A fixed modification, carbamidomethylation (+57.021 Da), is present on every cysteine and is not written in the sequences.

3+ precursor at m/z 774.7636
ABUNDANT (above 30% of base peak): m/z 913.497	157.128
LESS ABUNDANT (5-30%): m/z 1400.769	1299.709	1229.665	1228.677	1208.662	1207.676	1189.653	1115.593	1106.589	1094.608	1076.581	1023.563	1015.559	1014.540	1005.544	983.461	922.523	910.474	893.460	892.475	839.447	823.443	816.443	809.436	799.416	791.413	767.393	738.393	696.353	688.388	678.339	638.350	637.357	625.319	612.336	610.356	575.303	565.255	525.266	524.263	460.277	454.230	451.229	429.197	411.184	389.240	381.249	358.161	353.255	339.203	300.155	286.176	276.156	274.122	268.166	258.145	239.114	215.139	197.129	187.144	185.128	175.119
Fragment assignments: {"185.128": "b(2)", "187.144": "LT-28 internal", "197.129": "LT-18 internal", "215.139": "LT internal", "239.114": "HT internal", "258.145": "y(2)-18", "268.166": "b(3)-18", "274.122": "LC internal", "276.156": "y(2)", "286.176": "b(3)", "300.155": "TTP internal", "339.203": "PQL internal", "381.249": "b(4)-18", "389.240": "y(3)", "429.197": "DALE internal", "454.230": "PQLD internal", "460.277": "y(4)", "524.263": "LCLH internal", "525.266": "PQLDA internal", "575.303": "y(5)", "638.350": "PQLDAL internal", "688.388": "y(6)", "799.416": "y(7)-17", "809.436": "b(15)-17^2", "816.443": "y(7)", "913.497": "y(8)", "922.523": "b(8)", "1005.544": "b(9)-18", "1014.540": "y(9)", "1015.559": "b(19)-17^2", "1023.563": "b(9)", "1076.581": "b(10)-18", "1094.608": "b(10)", "1115.593": "y(10)", "1207.676": "b(11)", "1228.677": "y(11)", "1299.709": "y(12)", "1400.769": "y(13)"}
What it could be:
#1 ALTILCLHTAITTPQLDALEK, 98%
Elemental formula: C103H176N26O32S | Theoretical neutral mass: 2321.2665 Da | Precursor mass error: +1.1 ppm | Bonds covered: 14 of 20 | Protein match: EF-hand domain-containing protein (g.40047, A0A1B6ER75) | Measured neutral mass: 2321.269 Da | Order not shown by the fragments: A1-L2, I4-H8, E20-K21

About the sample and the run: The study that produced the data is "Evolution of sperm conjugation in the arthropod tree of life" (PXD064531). The sample: organism: Cuerna striata; material: spermatostyles (pooled from several males); extract: SDS-PAGE gel slice, in-gel tryptic digest; fraction: gel slice 2. The digest was prepared with trypsin. Source instrument: Orbitrap Fusion Lumos.